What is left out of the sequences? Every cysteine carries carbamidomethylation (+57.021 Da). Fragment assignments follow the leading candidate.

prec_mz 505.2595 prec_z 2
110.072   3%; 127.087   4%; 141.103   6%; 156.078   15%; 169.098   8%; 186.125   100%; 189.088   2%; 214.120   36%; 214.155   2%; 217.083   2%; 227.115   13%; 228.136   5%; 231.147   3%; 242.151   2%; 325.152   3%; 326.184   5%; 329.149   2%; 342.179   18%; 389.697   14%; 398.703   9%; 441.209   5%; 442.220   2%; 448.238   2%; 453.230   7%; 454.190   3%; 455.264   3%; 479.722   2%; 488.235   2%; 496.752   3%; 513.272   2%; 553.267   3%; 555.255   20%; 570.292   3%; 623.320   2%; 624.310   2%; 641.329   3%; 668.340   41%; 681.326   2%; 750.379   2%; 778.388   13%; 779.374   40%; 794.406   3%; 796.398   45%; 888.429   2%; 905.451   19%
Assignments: 156.078 -> y1 +H, 227.115 -> y2 +A, 326.184 -> y3 +V, 441.209 -> y4 +D, 555.255 -> y5 +N, 668.340 -> y6 +L, 796.398 -> y7 +Q, 398.703 -> y7++, 448.238 -> y8++ +V, 214.120 -> b2 +NV, 342.179 -> b3 +Q, 455.264 -> b4 +L, 778.388 -> y7-H2O, 779.374 -> y7-NH3, 389.697 -> y7-H2O++, 325.152 -> b3-NH3, 186.125 -> a2, 214.155 -> internal QL-CO, 228.136 -> internal VQ, 242.151 -> internal QL, 329.149 -> internal NDV, 110.072 -> imm H
Proposed peptide: NVQLNDVAH
Probability correct: 99%
Elemental formula: C42H68N14O15
Theoretical neutral mass: 1008.4989 Da
Share of listed intensity explained: 83%
Taxon: Homo sapiens

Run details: Origin (species): Homo sapiens. Fragmented by HCD.